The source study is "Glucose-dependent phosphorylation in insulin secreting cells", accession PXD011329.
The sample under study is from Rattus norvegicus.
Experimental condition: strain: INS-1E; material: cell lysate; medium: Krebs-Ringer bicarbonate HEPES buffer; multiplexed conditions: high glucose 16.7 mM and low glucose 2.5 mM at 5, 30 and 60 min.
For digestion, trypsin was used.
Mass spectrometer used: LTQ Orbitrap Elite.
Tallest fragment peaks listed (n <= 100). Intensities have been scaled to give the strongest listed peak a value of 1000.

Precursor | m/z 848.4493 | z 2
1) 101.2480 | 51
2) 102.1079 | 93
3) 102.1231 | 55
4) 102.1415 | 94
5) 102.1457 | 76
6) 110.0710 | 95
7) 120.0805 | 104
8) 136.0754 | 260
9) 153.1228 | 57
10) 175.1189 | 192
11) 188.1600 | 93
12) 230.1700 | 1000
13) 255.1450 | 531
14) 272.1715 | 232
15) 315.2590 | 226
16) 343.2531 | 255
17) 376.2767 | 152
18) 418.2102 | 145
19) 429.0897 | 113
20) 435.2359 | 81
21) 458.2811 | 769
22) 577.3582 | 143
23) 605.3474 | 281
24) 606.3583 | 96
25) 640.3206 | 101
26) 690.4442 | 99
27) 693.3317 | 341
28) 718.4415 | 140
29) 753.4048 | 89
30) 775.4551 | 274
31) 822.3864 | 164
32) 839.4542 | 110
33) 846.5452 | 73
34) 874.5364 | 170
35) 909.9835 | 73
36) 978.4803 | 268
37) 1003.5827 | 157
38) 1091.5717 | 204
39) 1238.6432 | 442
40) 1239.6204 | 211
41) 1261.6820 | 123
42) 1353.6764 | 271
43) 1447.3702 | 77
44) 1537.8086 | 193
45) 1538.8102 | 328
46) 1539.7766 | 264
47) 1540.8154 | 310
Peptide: (+229.16)-LDFIGVEGSNYPR, probability 99%
Chemical formula: C74[13C]4H119N18[15N]O23; Calculated monoisotopic mass: 1694.8831 Da; Mass error: +0.6 ppm; Intensity explained: 63%; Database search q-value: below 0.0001; Source protein: Ubiquitin associated protein 2-like (Ubap2l, A0A8I5ZUK2); Position in protein: 247-259; Species: Rattus norvegicus
Ion assignments:
120.0805  imm(F)
136.0754  imm(Y)
175.1189  y1
230.1700  cleaved tag
255.1450  y2-NH3
272.1715  y2
315.2590  a1
343.2531  b1
418.2102  y3-NH3
435.2359  y3
458.2811  b2
577.3582  a3
605.3474  b3
690.4442  a4
693.3317  y6
718.4415  b4
775.4551  b5
822.3864  y7
839.4542  precursor-H2O++
874.5364  b6
978.4803  y9
1003.5827  b7
1261.6820  b10